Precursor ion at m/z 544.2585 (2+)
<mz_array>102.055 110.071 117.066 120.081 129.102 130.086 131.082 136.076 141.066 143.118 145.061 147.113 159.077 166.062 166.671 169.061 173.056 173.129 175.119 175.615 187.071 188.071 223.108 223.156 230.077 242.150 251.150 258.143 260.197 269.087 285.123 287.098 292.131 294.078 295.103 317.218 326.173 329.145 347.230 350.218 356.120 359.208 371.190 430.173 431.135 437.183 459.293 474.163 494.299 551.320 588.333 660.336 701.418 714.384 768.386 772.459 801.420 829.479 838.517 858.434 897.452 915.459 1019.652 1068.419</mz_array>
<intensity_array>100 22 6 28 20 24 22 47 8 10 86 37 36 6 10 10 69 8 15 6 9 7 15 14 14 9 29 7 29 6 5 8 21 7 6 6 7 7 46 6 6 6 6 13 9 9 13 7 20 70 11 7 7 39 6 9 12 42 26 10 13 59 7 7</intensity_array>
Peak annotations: immonium E = 102.055, immonium F = 120.081, y1-18 = 129.102, y1-17 = 130.086, immonium Y = 136.076, a1 = 145.061, y1 = 147.113, b1 = 173.056, b2 = 230.077, y2 = 260.197, b3-18 = 269.087, b3 = 287.098, int GFS = 292.131, y3 = 347.230, b4-18 = 356.120, y4 = 494.299, y5 = 551.320, y6 = 714.384, y7 = 801.420, y8 = 858.434, y9-18 = 897.452, y9 = 915.459
Best candidate: (+43.01)-EGGSYGFSLK (confidence 0.99)
PTMs: carbamylation on the N-terminus
Molecular formula: C48H70N12O17
Error: +3.9 ppm
Bond coverage: 9 of 9
Protein match: Na(+)/H(+) exchange regulatory cofactor NHE-RF3 (PDZK1, Q5T2W1)
Location: 141-150
Species: Homo sapiens
Neutral mass: 1086.502 Da
Order taken from the database: none

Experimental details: The biological material was derived from Homo sapiens. Recorded for this sample: clinical group: histologically normal; time: adult; material: kidney; extract: basic reversed-phase peptide fractionation; method: basic reversed-phase fractionation, LTQ Orbitrap Velos; fraction: 05. Protein cleavage by trypsin. Fragmentation | HCD.